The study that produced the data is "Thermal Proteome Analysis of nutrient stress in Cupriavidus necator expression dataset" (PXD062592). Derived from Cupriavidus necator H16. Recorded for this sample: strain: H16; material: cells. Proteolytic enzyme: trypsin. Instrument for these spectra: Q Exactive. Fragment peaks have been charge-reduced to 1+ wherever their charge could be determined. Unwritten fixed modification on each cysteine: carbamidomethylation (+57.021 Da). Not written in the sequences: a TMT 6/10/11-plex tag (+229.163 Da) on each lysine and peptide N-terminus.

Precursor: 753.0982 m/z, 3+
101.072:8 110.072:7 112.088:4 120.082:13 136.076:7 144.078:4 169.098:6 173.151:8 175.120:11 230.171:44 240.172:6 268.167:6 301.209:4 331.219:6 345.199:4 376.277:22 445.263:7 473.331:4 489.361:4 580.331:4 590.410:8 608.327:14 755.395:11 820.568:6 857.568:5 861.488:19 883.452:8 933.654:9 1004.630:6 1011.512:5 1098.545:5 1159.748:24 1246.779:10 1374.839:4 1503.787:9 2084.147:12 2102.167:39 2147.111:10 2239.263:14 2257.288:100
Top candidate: TNYFQQSPELSKK
Confidence in the match: 99%
Also possible: none close
Modifications: only the fixed ones
Formula: C94[13C]12H168N21[15N]3O29
Monoisotopic mass: 2256.2723 Da
Bond coverage: 10 of 12
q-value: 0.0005
From protein: Carboxymuconolactone decarboxylase family protein (H16_B1405, Q0K1D0)
Position in protein: 5-17
Observed mass: 2256.273 Da
Order not fixed by the main ion series: P8-E9, S11-K12
Interpreted peaks:
| m/z | ion |
|---|---|
| 376.28 | y1 |
| 820.57 | y3 |
| 933.65 | y4 |
| 1159.75 | y6 |
| 1246.78 | y7 |
| 1374.84 | y8 |
| 331.22 | b1 |
| 445.26 | b2 |
| 608.33 | b3 |
| 755.40 | b4 |
| 883.45 | b5 |
| 1011.51 | b6 |
| 1098.55 | b7 |
| 580.33 | a3 |
| 2257.29 | p |
| 101.07 | Imm-Q |
| 120.08 | Imm-F |
| 136.08 | Imm-Y |
| 230.17 | intact tag |